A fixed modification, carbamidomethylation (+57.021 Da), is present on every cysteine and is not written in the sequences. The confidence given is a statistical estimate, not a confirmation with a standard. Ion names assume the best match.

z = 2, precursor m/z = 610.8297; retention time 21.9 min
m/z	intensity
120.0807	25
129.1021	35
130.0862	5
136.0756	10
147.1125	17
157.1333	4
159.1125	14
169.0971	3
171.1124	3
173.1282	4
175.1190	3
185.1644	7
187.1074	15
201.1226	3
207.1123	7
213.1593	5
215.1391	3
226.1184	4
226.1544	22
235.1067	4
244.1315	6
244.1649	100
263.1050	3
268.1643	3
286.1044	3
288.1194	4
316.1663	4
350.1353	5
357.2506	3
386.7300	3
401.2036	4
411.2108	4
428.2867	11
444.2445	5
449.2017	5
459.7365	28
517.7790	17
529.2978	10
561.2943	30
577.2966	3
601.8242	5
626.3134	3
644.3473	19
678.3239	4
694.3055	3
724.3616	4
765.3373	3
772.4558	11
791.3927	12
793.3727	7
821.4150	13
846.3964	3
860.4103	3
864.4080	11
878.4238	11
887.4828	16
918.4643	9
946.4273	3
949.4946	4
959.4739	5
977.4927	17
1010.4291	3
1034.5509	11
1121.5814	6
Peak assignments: 147.1125 [y1]; 244.1649 [y2]; 357.2506 [y3]; 428.2867 [y4]; 772.4558 [y7]; 386.7300 [y7^2]; 887.4828 [y8]; 444.2445 [y8^2]; 1034.5509 [y9]; 517.7790 [y9^2]; 1121.5814 [y10]; 561.2943 [y10^2]; 187.1074 [b2]; 449.2017 [b4]; 577.2966 [b5]; 793.3727 [b7]; 864.4080 [b8]; 977.4927 [b9]; 129.1021 [y1-H2O]; 130.0862 [y1-NH3]; 226.1544 [y2-H2O]; 169.0971 [b2-H2O]; 316.1663 [b3-H2O]; 846.3964 [b8-H2O]; 959.4739 [b9-H2O]; 159.1125 [a2]; 949.4946 [a9]; 601.8242 [precursor-H2O^2]; 207.1123 [SF-CO internal]; 235.1067 [SF internal]; 288.1194 [TDA internal]; 350.1353 [SFD internal]; 401.2036 [TDAL internal]; 120.0807 [imm(F)]
Peptide call: VSFDKTDALPK
Match confidence: near certain, 99%
Next best: none in contention
Mods: none; Elemental formula: C55H89N13O18; Monoisotopic mass: 1219.6449 Da; Precursor error: -0.0 ppm; Share of listed intensity explained: 70%; Bond coverage: 9 of 10; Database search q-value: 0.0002

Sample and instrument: The proteins had been digested by trypsin. Fragmentation used: HCD.